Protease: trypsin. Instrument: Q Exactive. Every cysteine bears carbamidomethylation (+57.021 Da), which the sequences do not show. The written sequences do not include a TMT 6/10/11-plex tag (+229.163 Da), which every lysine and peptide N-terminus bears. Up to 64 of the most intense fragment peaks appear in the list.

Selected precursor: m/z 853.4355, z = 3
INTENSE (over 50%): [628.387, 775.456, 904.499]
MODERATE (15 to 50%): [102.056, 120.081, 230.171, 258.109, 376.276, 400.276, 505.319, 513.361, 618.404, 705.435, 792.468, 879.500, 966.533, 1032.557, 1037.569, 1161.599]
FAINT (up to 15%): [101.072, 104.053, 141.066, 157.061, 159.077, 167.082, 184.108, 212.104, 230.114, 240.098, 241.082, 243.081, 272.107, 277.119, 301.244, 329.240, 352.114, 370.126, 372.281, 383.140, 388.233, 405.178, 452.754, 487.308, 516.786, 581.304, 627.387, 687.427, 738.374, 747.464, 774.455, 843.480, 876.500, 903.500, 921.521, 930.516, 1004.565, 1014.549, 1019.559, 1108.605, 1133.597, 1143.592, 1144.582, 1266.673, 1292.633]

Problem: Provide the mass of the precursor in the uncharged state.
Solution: 2557.285 Da. Working: subtract the proton mass 1.00728 from the m/z, then multiply by 3.

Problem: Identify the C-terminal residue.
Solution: That is lysine (K).

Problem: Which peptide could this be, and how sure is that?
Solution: VALDFEQEMGTAASSSSLEK
ID confidence: almost certain, 99%
Alternatives: none found

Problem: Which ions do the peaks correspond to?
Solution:
376.276,y1
505.319,y2
618.404,y3
705.435,y4
792.468,y5
879.500,y6
966.533,y7
1037.569,y8
1108.605,y9
1266.673,y11
329.240,b1
400.276,b2
513.361,b3
628.387,b4
775.456,b5
904.499,b6
1032.557,b7
1161.599,b8
1292.633,b9
487.308,y2-H2O
687.427,y4-H2O
774.455,y5-H2O
1019.559,y8-H2O
1014.549,b7-H2O
1143.592,b8-H2O
1144.582,b8-NH3
301.244,a1
372.281,a2
747.464,a5
876.500,a6
1004.565,a7
141.066,int. GT-H2O
159.077,int. GT
212.104,int. GTA-H2O
230.114,int. GTA
240.098,int. EQ-H2O
258.109,int. EQ
277.119,int. FE
405.178,int. FEQ
101.072,imm(Q)
102.056,imm(E)
104.053,imm(M)
120.081,imm(F)
230.171,intact tag